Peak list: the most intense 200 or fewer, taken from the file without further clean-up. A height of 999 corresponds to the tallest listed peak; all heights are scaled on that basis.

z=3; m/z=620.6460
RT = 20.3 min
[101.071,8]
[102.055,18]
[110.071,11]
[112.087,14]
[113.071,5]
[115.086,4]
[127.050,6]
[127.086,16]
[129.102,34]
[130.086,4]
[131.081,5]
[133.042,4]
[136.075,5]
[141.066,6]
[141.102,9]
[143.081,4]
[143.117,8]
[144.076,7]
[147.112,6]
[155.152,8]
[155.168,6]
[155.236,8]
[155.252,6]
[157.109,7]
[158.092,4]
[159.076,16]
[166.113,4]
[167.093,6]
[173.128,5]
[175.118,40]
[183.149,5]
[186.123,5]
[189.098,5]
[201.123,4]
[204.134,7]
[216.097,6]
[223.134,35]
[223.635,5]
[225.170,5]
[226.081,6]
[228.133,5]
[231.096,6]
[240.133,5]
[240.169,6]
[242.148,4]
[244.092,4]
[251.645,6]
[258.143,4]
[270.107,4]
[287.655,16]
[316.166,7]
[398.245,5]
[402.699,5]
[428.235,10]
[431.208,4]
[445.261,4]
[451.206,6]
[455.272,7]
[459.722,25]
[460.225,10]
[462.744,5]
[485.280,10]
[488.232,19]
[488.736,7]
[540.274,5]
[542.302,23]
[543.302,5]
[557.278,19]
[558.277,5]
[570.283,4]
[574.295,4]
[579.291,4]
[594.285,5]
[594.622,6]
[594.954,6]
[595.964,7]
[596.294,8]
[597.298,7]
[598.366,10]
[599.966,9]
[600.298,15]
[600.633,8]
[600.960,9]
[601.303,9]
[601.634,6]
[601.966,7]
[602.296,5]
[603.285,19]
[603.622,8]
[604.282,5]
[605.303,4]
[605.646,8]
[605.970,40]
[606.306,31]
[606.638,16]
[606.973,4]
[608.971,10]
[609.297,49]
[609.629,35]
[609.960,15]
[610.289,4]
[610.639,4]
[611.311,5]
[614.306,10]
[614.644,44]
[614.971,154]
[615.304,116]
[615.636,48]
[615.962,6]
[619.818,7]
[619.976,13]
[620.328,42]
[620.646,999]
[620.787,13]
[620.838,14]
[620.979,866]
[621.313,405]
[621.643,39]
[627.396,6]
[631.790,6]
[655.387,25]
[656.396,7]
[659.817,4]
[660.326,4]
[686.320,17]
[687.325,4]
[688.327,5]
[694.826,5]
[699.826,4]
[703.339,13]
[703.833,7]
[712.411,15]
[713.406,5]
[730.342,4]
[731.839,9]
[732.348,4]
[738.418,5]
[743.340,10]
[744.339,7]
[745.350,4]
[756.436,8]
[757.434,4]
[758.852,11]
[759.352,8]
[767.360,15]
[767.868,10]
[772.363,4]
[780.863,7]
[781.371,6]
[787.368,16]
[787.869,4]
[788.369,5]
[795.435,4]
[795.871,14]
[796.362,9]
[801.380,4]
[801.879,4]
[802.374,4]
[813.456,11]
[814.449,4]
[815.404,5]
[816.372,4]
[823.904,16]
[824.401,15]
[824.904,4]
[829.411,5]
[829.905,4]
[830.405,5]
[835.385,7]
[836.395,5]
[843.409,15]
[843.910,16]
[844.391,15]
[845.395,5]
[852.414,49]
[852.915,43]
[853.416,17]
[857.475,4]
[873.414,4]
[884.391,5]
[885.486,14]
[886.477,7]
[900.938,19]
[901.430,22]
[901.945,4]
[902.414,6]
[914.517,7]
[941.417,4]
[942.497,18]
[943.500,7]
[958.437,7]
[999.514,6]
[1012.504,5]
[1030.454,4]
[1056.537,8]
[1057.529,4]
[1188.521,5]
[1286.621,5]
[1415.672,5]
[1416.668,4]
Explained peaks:
y1 +R: 175.118
y2^2+ +R: 166.113
y3 +N: 445.261
y3^2+: 223.134
y4 +E: 574.295
y4^2+: 287.655
y5 +E: 703.339
y6^2+ +T: 402.699
y7^2+ +N: 459.722
y9^2+ +TE(+57.02): 603.285
y10^2+ +G: 631.790
y11^2+ +I: 688.327
y12^2+ +S: 731.839
y12^3+: 488.232
y13^2+ +Q: 795.871
y14^2+ +L: 852.414
b3 +RLQ: 398.245
b4 +S: 485.280
b5 +I: 598.366
b6 +G: 655.387
b7 +T: 756.436
b8 +E(+57.02): 942.497
b9 +N: 1056.537
b10^2+ +T: 579.291
b11 +E: 1286.621
b12 +E: 1415.672
b14^2+ +NR: 843.409
y1-H2O: 157.109
y1-NH3: 158.092
y3-NH3: 428.235
y4-NH3: 557.278
y5-NH3: 686.320
y6-NH3: 787.368
y7-NH3^2+: 451.206
y9-NH3: 1188.521
b2-NH3^2+: 127.086
b7-H2O: 738.418
b8-H2O^2+: 462.744
b10-H2O^2+: 570.283
b12-NH3^2+: 699.826
precursor-H2O^3+: 614.644
precursor-NH3^3+: 614.971
precursor^3+: 620.646
GT-CO internal: 131.081
GT-H2O internal: 141.066
GT internal: 159.076
SI-CO internal: 173.128
SI internal: 201.123
QS internal: 216.097
EN-H2O internal: 226.081
TE internal: 231.096
SIG-H2O internal: 240.133
LQ internal: 242.148
EN internal: 244.092
SIG internal: 258.143
Imm-Q: 101.071
Imm-E: 102.055
Imm-R-NH3: 112.087
y3^2+ isotope: 223.635
y7^2+ isotope: 460.225
y4-NH3 isotope: 558.277
precursor-NH3^3+ isotope: 615.304
precursor-NH3^3+ 2nd isotope: 615.636
precursor^3+ isotope: 620.979
precursor^3+ 2nd isotope: 621.313
precursor^3+ 3rd isotope: 621.643
b6 isotope: 656.396
y5-NH3 isotope: 687.325
b7 isotope: 757.434
y6-NH3 isotope: 788.369
b14^2+ isotope: 843.910
y14^2+ isotope: 852.915
y14^2+ 2nd isotope: 853.416
b8 isotope: 943.500
b12 isotope: 1416.668
Candidates: {"RLQSIGTE(+57.02)NTEENRR": "65%"}
Precursor neutral mass: 1858.916 Da

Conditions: Origin (species): Equus caballus. Sample details: material: embryo (conceptus). Protease: trypsin. Run on Q Exactive HF, fragmented with HCD.